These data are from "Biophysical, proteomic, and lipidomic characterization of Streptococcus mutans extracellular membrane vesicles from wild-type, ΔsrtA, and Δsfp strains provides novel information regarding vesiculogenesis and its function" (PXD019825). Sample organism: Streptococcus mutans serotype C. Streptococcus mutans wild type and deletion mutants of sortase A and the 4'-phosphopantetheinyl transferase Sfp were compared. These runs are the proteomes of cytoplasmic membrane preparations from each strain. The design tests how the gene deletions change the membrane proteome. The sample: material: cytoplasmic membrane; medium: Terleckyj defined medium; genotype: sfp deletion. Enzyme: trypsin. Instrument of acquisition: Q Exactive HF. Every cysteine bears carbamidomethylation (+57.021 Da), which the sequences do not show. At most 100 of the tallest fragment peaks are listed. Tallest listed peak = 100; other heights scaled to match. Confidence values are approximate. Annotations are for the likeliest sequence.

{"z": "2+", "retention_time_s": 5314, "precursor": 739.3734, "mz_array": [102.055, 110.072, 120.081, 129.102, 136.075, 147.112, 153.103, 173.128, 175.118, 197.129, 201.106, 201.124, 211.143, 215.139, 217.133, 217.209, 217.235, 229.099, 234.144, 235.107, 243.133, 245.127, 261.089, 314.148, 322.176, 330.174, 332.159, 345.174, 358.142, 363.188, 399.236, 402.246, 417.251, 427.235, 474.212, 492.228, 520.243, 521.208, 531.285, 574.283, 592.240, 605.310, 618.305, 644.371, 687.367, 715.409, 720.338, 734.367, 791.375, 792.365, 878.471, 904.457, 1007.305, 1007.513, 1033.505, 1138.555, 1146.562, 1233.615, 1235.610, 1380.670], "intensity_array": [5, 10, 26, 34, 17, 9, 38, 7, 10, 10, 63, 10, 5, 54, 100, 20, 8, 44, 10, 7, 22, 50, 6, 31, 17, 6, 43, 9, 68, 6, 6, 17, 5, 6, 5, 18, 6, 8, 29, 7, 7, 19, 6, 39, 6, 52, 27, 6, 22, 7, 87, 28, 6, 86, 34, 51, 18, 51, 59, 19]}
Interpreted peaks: y(1) +R = 175.118, y(3) +LN = 402.246, y(4) +E = 531.285, y(5) +I = 644.371, y(6) +A = 715.409, y(7) +Y = 878.471, y(8) +E = 1007.513, y(9) +M = 1138.555, y(10) +P = 1235.610, y(10)²⁺ = 618.305, b(2) +EL = 243.133, b(3)-H2O = 322.176, a(1) = 102.055, a(2) = 215.139, PME internal = 358.142, PMEY internal = 521.208, PMEYA internal = 592.240, Y immonium = 136.075
Proposed peptide: ELPMEYAIELNR (99%)
Precursor error: +2.7 ppm | Cleavages seen: 9 of 11 | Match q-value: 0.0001 | Source protein: Fe-S cluster assembly protein SufB (sufB, A0AAX1K1K6) | Residues: 449-460 | Organism: Streptococcus mutans | Order not shown by the fragments: E1-L2, L10-N11